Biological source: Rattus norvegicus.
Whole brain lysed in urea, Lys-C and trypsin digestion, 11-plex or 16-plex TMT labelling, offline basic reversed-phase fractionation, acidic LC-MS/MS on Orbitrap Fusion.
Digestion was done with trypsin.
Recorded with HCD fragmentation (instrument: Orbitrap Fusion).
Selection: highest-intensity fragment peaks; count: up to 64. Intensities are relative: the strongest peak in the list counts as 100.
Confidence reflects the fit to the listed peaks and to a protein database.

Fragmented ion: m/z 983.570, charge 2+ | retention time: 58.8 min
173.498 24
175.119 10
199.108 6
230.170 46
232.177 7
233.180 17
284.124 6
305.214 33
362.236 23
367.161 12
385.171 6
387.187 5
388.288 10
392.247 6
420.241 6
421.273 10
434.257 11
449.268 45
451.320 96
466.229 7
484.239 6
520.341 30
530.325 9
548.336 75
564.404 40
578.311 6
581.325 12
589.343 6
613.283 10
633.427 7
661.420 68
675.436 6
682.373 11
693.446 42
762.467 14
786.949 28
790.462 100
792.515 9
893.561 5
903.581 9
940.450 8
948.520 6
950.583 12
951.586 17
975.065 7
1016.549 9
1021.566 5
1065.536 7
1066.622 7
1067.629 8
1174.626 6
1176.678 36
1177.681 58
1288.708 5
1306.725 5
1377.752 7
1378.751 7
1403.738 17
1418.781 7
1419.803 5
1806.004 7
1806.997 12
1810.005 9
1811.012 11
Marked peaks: 451.320 y1; 564.404 y2; 693.446 y3; 792.515 y4; 893.561 y5; 950.583 y6; 1176.678 y8; 362.236 b1; 449.268 b2; 548.336 b3; 661.420 b4; 790.462 b5; 1016.549 b7; 1174.626 b9; 675.436 y3-H2O; 530.325 b3-H2O; 421.273 a2; 520.341 a3; 633.427 a4; 762.467 a5; 975.065 p-NH3²⁺; 284.124 int. PEG; 385.171 int. PEGT; 387.187 int. EGTV; 484.239 int. PEGTV; 613.283 int. PEGTVE; 305.214 whole tag
Possible sequences:
1. (tmtpro)-GSVLEPEGTVEIK(tmtpro) (very high, 99%)
Modifications: a TMTpro tag on the N-terminus and a TMTpro tag on K13
Calculated mass: 1965.1280 Da
Backbone bonds with an ion: 11 of 12
Species: Rattus norvegicus
Precursor neutral mass: 1965.125 Da